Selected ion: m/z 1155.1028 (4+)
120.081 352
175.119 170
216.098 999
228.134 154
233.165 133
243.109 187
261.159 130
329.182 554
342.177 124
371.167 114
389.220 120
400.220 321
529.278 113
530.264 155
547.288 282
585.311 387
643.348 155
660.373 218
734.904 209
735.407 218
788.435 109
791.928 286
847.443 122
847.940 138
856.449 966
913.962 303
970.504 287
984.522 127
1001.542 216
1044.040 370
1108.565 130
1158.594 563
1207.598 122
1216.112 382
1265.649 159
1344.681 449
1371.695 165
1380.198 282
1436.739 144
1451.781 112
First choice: TNIAFLQNVLNNQQFLAGTVDTQFIDENPELFQLRPAQNR 0.90
Formula: C205H318N58O64 | Theoretical neutral mass: 4616.3412 Da | Precursor mass error: +8.9 ppm | Bond coverage: 21 of 39 | Protein: Pyruvate carboxylase, mitochondrial (PC, P11498)
Annotated peaks: b2 at 216.098, y14^2 at 856.449, y19^2 at 1158.594, b3 at 329.182, y23^2 at 1344.681, y5 at 585.311, y20^2 at 1216.112, y17^2 at 1044.040, F immonium at 120.081, b4 at 400.220, y15^2 at 913.962, y16^2 at 970.504, y13^2 at 791.928, b5 at 547.288, y24^2 at 1380.198, y12^2 iso1 at 735.407, b6 at 660.373, b9 at 1001.542, y12^2 at 734.904, internal QN at 243.109, y1 at 175.119, y21^2 at 1265.649, b5-NH3 at 530.264, b6-NH3 at 643.348, internal NI at 228.134, y25^2 at 1436.739, y14-NH3^2 at 847.940, internal FL-CO at 233.165, internal FL at 261.159, b9-NH3 at 984.522, internal QNV at 342.177, y20-NH3^2 at 1207.598, y14-H2O^2 at 847.443, internal FLQ at 389.220, internal NQQ at 371.167, b5-H2O at 529.278, y12-NH3 at 1451.781, b7 at 788.435

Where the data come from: Sample source (organism): Homo sapiens. Sample details: strain: HEK293T; material: cells; genotype: overexpression of SFB-tagged ASF1A; treatment: bait: SFB-ASF1A; extract: tandem affinity purification. The digest was prepared with trypsin. These are HCD spectra acquired on Q Exactive HF.